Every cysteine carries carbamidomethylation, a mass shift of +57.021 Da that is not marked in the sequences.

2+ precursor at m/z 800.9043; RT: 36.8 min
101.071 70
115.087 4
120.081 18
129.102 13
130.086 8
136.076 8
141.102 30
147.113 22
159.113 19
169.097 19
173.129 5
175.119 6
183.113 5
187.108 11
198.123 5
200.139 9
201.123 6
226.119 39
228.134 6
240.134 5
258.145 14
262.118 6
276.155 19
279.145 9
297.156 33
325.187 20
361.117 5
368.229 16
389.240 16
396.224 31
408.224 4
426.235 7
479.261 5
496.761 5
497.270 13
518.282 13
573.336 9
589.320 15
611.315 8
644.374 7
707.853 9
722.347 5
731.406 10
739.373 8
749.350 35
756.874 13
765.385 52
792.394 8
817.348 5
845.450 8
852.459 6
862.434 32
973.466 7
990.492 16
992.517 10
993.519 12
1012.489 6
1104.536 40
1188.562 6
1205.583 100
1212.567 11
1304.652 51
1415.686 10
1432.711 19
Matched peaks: y1 = 147.113, y2 = 276.155, y3 = 389.240, y4 = 518.282, y5 = 589.320, y6 = 749.350, y7 = 862.434, y8 = 990.492, y9 = 1104.536, y10 = 1205.583, y11 = 1304.652, y12 = 1432.711, y13^2 = 765.385, b2 = 169.097, b3 = 297.156, b4 = 396.224, b5 = 497.270, b6 = 611.315, b7 = 739.373, b8 = 852.459, b9 = 1012.489, b11 = 1212.567, y1-18 = 129.102, y1-17 = 130.086, y2-18 = 258.145, y8-17 = 973.466, y10-17 = 1188.562, y12-17 = 1415.686, y12-18^2 = 707.853, y13-17^2 = 756.874, b3-18 = 279.145, b5-18 = 479.261, b7-17 = 722.347, a2 = 141.102, a4 = 368.229, precursor-17^2 = 792.394, VT-28 internal = 173.129, VT-18 internal = 183.113, PQ-28 internal = 198.123, QV-28 internal = 200.139, VT internal = 201.123, PQ internal = 226.119, QV internal = 228.134, PQV internal = 325.187, CAE internal = 361.117, PQVT internal = 426.235, Imm-Q = 101.071
Top candidate: APQVTNQLCAEIEK
Reliability: confident, 99%
Also possible: none close
Modifications: only the fixed ones; Formula: C67H113N19O24S; Error: +0.9 ppm; Matched intensity: 86%; Bonds covered: 13 of 13; Order not fixed by the main ion series: none

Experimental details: Peptides were generated by digestion with trypsin. Spectra from Orbitrap Exploris 480, fragmentation method HCD.